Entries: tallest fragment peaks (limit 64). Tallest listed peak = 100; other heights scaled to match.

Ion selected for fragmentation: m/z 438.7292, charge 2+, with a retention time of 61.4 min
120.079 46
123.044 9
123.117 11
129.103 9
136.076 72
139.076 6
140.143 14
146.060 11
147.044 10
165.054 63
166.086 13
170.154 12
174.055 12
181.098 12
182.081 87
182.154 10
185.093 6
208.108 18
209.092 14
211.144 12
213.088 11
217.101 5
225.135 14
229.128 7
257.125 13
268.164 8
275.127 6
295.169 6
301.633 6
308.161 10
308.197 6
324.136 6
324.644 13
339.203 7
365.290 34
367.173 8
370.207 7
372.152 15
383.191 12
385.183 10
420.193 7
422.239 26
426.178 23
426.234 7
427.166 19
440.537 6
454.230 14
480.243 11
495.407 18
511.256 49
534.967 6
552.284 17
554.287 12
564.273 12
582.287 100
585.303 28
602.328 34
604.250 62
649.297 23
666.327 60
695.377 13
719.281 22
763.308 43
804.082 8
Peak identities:
y1 +Y	182.08
y2 +L	295.17
b2 +DP	213.09
b4 +IG	383.19
b5 +A	454.23
b6 +G	511.26
b7 +A	582.29
b8 +L	695.38
b3-H2O	308.16
b7-H2O	564.27
a2	185.09
a5	426.23
int. GAGA	257.13
int. PIG	268.16
int. PIGA	339.20
imm(Y)	136.08
Assignment: DPIGAGALY
Reliability: very strong, 98%
Modifications: none
Molecular formula: C40H61N9O13
Calculated mass: 875.4389 Da
Precursor error: +5.7 ppm
Matched intensity: 34%
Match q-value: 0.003
Measured neutral mass: 875.444 Da

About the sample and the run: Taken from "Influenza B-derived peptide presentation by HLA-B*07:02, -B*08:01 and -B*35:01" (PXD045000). Species sampled: Homo sapiens. Sample conditions: strain: C1R.B*35:01; material: B-lymphoblastoid cells; genotype: transfected with HLA-B*35:01; treatment: uninfected; extract: HLA class I peptides immunopurified with W6/32 antibody; fraction: pool 7. Undigested sample; no protease applied. For these measurements the instrument was Q Exactive.